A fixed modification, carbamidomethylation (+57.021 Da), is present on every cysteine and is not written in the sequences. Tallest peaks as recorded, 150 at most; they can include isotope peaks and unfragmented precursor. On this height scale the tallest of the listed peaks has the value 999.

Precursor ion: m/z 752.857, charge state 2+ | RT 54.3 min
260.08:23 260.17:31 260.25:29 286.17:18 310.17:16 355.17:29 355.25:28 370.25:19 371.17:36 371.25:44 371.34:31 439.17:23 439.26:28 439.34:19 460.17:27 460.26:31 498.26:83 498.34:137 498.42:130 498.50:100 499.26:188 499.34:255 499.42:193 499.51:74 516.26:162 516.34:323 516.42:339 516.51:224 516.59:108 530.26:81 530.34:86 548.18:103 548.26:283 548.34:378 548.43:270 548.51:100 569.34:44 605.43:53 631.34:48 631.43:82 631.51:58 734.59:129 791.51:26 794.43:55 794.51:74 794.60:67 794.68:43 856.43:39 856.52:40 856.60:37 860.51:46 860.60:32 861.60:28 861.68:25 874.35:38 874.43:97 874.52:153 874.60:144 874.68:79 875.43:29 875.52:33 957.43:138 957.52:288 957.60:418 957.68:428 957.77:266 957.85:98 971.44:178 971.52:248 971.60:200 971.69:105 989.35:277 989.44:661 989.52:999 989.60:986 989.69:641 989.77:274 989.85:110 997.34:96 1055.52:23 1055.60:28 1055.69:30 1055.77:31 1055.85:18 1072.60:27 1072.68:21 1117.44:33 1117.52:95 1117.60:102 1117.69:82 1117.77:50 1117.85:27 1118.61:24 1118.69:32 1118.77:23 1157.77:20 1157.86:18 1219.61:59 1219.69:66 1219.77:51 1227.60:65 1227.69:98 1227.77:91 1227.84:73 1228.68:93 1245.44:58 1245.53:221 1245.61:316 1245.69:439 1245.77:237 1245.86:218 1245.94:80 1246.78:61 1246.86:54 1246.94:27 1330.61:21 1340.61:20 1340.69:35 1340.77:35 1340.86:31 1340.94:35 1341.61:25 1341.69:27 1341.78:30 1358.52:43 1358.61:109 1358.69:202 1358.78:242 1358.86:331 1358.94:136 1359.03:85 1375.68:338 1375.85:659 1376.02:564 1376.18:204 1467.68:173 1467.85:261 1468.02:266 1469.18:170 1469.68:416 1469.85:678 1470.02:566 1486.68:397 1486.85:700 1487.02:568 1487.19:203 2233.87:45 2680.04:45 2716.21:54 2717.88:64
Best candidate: ERFDYYDQQIK
Confidence: good
Modified residues: none | Formula: C68H97N17O22 | Monoisotopic mass: 1503.6994 Da | Share of listed intensity explained: 23% | Backbone bonds with an ion: 10 of 10 | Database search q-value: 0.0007 | Protein: Chromosome partition protein Smc (smc, A0AAE2EHZ2) | Order not fixed by the main ion series: none
Peak labels:
260.17 y2
286.17 b2
370.25 y3-H2O
371.25 y3-NH3
498.34 y4-H2O
499.34 y4-NH3
516.42 y4
530.34 b4-H2O
548.34 b4
631.43 y5
794.51 y6
856.52 b6-H2O
874.52 b6
957.68 y7
971.52 b7-H2O
989.52 b7
1055.69 y8-NH3
1072.60 y8
1117.60 b8
1219.69 y9
1227.69 b9-H2O
1245.69 b9
1340.77 b10-H2O
1358.86 b10
1375.85 y10

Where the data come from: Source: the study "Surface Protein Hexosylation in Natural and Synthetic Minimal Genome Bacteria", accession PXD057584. Species listed for the study: Mycoplasmoides genitalium G37 and Mycoplasma mycoides subsp. capri str. GM12. The study tests whether the surface protein hexosylation system, which uses hexoses cleaved from exogenous oligosaccharides, is conserved in minimal-genome mycoplasmas, including the synthetic minimal bacterium JCVI-Syn3A. Membrane-enriched proteins were digested and analysed by LC-MS/MS to find hexosylated peptides and sites. Stationary-phase cells grown in SP4 with maltose, PBS-washed, osmotically lysed, membranes pelleted at 36,000 x g; Rapigest, reduction/alkylation, trypsin/Lys-C digest, C18 cleanup; nanoLC C18 on Orbitrap Velos Pro, top-18 CID DDA. Sample conditions: strain: JCVI-Syn3A; material: membrane-enriched cell fraction; genotype: synthetic minimal genome; medium: SP4 medium with 3 mg/mL maltose; time: stationary phase; extract: trypsin/Lys-C digest, C18 cleanup. enzyme=trypsin. Note that the instrument was LTQ Orbitrap Velos Pro. Fragments were measured at unit resolution, so match them within 0.5 m/z.